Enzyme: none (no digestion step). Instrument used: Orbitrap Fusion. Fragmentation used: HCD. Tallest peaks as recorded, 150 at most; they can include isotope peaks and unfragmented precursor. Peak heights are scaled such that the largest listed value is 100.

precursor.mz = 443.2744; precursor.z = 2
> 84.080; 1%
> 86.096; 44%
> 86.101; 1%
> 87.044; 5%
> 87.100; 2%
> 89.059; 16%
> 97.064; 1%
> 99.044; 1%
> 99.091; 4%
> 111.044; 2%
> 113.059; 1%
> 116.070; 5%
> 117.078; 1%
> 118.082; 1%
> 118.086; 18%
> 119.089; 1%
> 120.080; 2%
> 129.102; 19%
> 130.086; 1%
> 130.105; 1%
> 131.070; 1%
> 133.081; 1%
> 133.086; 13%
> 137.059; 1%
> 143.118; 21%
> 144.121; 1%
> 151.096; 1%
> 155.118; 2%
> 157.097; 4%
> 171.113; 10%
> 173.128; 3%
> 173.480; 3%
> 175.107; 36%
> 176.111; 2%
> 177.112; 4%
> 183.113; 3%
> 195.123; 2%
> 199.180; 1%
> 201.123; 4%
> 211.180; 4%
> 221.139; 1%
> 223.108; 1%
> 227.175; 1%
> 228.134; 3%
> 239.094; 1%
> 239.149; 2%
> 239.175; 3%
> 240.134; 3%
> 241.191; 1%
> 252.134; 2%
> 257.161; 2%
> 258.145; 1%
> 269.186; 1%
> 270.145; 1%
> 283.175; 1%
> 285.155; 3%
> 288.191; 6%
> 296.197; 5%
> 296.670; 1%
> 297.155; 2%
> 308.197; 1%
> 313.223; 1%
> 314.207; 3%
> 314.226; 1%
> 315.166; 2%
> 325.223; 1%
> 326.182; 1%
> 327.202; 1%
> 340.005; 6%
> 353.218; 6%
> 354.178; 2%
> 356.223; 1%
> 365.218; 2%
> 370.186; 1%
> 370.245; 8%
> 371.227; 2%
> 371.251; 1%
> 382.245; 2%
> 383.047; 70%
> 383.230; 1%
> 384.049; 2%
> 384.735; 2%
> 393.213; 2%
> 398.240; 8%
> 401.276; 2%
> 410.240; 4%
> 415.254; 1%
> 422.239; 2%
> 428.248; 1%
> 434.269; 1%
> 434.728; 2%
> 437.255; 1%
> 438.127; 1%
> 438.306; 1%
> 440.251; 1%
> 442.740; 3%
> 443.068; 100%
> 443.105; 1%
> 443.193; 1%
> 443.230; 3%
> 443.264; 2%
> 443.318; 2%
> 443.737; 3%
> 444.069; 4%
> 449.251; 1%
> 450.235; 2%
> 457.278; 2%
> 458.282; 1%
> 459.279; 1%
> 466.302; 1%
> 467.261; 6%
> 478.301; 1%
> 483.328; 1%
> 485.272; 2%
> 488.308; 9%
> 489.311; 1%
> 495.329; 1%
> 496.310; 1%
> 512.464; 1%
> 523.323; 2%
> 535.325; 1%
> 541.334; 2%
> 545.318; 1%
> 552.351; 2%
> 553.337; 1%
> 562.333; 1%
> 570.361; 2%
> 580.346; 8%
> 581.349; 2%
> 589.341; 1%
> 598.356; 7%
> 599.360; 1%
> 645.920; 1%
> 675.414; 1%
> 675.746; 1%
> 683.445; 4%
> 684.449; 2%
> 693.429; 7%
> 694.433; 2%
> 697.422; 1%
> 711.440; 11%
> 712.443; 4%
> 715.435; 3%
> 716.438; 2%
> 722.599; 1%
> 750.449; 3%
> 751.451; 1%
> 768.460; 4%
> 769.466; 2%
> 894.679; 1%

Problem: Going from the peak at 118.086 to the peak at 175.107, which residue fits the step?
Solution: Peak-to-peak difference 57.021; matches glycine (G), residue mass 57.021.

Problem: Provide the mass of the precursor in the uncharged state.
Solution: Result 884.534 Da; calc: (m/z − 1.00728) × 2.

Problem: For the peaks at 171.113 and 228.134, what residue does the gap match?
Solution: A difference of 57.021 is observed; it matches glycine (G), residue mass 57.021.

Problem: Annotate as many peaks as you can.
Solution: imm L/I at 86.10, imm L/I M+1 at 87.10, y1 at 118.09, y1 M+1 at 119.09, a2 at 143.12, a2 M+1 at 144.12, y2-H2O at 157.10, b2 at 171.11, internal LS-CO at 173.13, y2 at 175.11, y2 M+1 at 176.11, internal LS-H2O at 183.11, internal LL-CO at 199.18, internal LS at 201.12, internal LL at 227.18, b3 at 228.13, internal GLS-H2O at 240.13, a4 at 257.16, internal GLS at 258.15, b4 at 285.16, y3 at 288.19, internal LSL-H2O at 296.20, internal LSL at 314.21, internal GGLS at 315.17, a5 at 370.25, internal GLSL at 371.23, a5 M+1 at 371.25, b5 at 398.24, y4 at 401.28, prec-H2O^2 at 434.27, a6 at 457.28, a6 M+1 at 458.28, b6-H2O at 467.26, b6 at 485.27, y5 at 488.31, y5 M+1 at 489.31, a7 at 570.36, b7-H2O at 580.35, b7-H2O M+1 at 581.35, b7 at 598.36, b7 M+1 at 599.36, a8 at 683.45, a8 M+1 at 684.45, b8-H2O at 693.43, b8-H2O M+1 at 694.43, y8-H2O at 697.42, b8 at 711.44, b8 M+1 at 712.44, y8 at 715.44, y8 M+1 at 716.44, b9-H2O at 750.45, b9-H2O M+1 at 751.45, b9 at 768.46, b9 M+1 at 769.47

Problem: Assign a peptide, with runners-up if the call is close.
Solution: GLGGLSLLGV
Confidence in the match: 0.99

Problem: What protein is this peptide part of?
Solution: Solute carrier family 52, riboflavin transporter, member 2 (SLC52A2, Q9HAB3), residues 338 to 347.

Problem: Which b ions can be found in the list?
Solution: b2, b3, b4, b5, b6, b7, b8 and b9.

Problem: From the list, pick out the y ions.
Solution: y1, y2, y3, y4, y5 and y8.